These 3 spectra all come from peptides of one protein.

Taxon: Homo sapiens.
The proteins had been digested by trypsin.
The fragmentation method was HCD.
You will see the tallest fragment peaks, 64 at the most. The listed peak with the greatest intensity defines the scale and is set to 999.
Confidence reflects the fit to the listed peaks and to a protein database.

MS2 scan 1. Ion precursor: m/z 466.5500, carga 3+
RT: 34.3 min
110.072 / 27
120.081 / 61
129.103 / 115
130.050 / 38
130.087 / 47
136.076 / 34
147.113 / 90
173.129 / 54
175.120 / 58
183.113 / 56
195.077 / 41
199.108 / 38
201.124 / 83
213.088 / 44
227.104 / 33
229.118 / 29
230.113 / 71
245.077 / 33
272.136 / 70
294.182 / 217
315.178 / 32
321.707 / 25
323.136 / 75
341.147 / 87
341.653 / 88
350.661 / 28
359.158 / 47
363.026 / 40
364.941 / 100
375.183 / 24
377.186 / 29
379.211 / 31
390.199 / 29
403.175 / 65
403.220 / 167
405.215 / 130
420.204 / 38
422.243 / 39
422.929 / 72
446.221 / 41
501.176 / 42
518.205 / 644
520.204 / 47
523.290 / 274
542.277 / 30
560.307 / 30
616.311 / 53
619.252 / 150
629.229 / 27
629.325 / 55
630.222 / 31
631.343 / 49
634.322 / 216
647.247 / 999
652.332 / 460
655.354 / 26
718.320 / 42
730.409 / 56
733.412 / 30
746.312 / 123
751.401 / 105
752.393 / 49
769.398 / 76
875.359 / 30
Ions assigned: 120.08 = F immonium; 129.10 = y1-H2O+; 130.09 = y1-NH3+; 147.11 = y1+; 201.12 = int. EV-CO; 229.12 = int. EV; 230.11 = int. TQ; 245.08 = int. N(deam)E; 272.14 = b2+; 294.18 = y2+; 341.15 = int. ETQ-H2O; 359.16 = int. ETQ; 375.18 = a3+; 377.19 = int. TQF; 403.18 = b3+; 405.22 = y3-NH3+; 422.24 = y3+; 501.18 = b4-NH3+; 518.21 = b4+; 523.29 = y4+; 619.25 = a5+; 630.22 = b5-NH3+; 634.32 = y5-H2O+; 647.25 = b5+; 652.33 = y5+; 718.32 = a6+; 746.31 = b6+; 751.40 = y6+; 875.36 = b7+
Likeliest peptide: RDMN(deam)EVETQFK (prob. 0.99)

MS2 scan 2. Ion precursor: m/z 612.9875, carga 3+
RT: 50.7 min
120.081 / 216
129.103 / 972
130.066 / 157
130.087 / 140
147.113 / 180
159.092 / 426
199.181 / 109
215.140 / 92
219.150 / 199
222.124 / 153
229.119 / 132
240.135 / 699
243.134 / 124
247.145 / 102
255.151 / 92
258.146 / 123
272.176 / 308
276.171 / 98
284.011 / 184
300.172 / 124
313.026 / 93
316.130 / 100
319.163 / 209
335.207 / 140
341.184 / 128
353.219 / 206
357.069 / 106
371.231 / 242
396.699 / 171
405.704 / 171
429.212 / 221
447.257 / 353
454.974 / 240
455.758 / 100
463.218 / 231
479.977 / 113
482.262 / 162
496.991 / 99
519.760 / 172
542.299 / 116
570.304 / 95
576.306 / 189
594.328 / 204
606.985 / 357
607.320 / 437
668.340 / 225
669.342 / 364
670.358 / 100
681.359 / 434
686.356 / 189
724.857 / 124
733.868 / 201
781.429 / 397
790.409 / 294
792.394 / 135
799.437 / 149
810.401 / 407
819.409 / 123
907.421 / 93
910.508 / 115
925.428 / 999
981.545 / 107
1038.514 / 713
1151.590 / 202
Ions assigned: 120.08 = F immonium; 129.10 = y1-H2O+; 130.09 = y1-NH3+; 147.11 = y1+; 159.09 = W immonium; 215.14 = int. LQ(deam)-CO; 229.12 = int. LD; 240.14 = b2-H2O+; 243.13 = int. LQ(deam); 258.15 = b2+; 272.18 = int. WL-CO; 276.17 = int. FK; 300.17 = int. WL; 316.13 = int. Q(deam)W; 319.16 = y3+; 341.18 = y6++; 353.22 = b3-H2O+; 371.23 = b3+; 396.70 = y7-H2O++; 405.70 = y7++; 429.21 = int. LQ(deam)W; 447.26 = y4+; 463.22 = y8++; 482.26 = b4-H2O+; 519.76 = y9++; 542.30 = int. LQ(deam)WL; 576.31 = y10++; 594.33 = y5+; 606.99 = precursor-H2O+++; 607.32 = precursor-H2O+++ 13C; 668.34 = b5-H2O+; 669.34 = y11++; 681.36 = y6+; 686.36 = b5+; 724.86 = y12-H2O++; 733.87 = y12++; 781.43 = b6-H2O+; 790.41 = y13++; 792.39 = y7-H2O+; 799.44 = b6+; 810.40 = y7+; 907.42 = y8-H2O+; 925.43 = y8+; 1038.51 = y9+; 1151.59 = y10+
Likeliest peptide: EKLQ(deam)WLLDESFKGDK (prob. 0.99)

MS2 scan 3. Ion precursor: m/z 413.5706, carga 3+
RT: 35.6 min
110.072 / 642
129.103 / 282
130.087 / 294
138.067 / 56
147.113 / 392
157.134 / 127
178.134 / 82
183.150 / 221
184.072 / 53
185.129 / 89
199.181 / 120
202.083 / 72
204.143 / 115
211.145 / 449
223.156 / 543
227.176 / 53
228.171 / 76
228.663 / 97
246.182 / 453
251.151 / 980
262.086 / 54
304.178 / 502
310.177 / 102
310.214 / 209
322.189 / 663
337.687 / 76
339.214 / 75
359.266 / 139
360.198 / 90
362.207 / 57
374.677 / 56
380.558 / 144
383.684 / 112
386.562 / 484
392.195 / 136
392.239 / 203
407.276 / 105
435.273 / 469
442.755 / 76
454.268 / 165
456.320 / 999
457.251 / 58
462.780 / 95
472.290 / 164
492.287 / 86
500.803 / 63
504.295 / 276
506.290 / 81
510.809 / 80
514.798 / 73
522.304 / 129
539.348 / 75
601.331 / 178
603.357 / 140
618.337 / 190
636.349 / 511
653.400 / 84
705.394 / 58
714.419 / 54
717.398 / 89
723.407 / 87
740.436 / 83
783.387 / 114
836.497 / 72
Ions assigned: 110.07 = H immonium; 129.10 = y1-H2O+; 130.09 = y1-NH3+; 147.11 = y1+; 157.13 = int. LA-CO; 183.15 = int. PL-CO; 184.07 = int. SN-H2O; 185.13 = int. LA; 202.08 = int. SN; 211.15 = int. PL; 223.16 = a2+; 228.17 = y2-H2O+; 228.66 = y4++; 246.18 = y2+; 251.15 = b2+; 262.09 = int. NM(ox); 304.18 = b3-H2O+; 310.21 = int. PLV; 322.19 = b3+; 359.27 = y3+; 383.68 = b7-NH3++; 392.20 = b7++; 392.24 = precursor-CH4SO+++; 407.28 = a4+; 435.27 = b4+; 456.32 = y4+; 457.25 = int. M(ox)PLV; 504.30 = b5-H2O+; 522.30 = b5+; 603.36 = y5+; 618.34 = b6-H2O+; 636.35 = b6+; 653.40 = y6-CH4SO+; 717.40 = y6+; 740.44 = y7-CH4SO+; 783.39 = b7+
Likeliest peptide: HLAISNM(ox)PLVK (prob. 0.99)

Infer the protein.
Endoplasmic reticulum aminopeptidase 1 (ERAP1, Q9NZ08).

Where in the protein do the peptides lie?
HLAISNMPLVK (213-223), RDMNEVETQFK (690-700), EKLQWLLDESFKGDK (812-826).

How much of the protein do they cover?
That is 37 of 941 residues, so 4%.